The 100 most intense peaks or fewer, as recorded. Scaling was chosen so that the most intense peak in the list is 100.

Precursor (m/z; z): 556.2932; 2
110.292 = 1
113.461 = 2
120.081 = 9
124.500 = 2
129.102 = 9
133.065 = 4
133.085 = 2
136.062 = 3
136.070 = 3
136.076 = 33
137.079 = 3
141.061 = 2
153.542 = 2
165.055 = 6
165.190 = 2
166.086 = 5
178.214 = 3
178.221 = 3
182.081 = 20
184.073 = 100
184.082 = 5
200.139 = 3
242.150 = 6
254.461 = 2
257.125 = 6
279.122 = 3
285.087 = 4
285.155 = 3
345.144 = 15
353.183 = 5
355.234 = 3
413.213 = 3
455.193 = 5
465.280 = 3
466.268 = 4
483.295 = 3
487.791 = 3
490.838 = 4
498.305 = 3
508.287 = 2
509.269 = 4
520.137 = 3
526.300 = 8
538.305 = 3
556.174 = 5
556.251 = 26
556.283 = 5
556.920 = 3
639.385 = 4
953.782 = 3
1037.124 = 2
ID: GVQQLIQYY
Estimated confidence: firm
Alternatives: none close
PTMs: none
Molecular formula: C52H78N12O15
Calculated monoisotopic mass: 1110.5710 Da
Share of listed intensity explained: 32%
Protein: Apolipoprotein F (APOF, Q13790)
Taxon: Homo sapiens
Fragment matches: y1 = 182.081, y2 = 345.144, b3 = 285.155, b4 = 413.213, b5 = 526.300, b6 = 639.385, y3-H2O = 455.193, b5-H2O = 508.287, b5-NH3 = 509.269, a2 = 129.102, a5 = 498.305, internal QLI = 355.234, internal QQLI = 483.295, Y immonium = 136.076, Y immonium isotope = 137.079

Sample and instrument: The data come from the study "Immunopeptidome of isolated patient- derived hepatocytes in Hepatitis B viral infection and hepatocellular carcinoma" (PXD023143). Sample species: Homo sapiens. Recorded for this sample: extract: HLA-I bound peptides (immunoprecipitation). The experiment did not involve protease digestion of the sample. These are HCD spectra acquired on Orbitrap Fusion Lumos.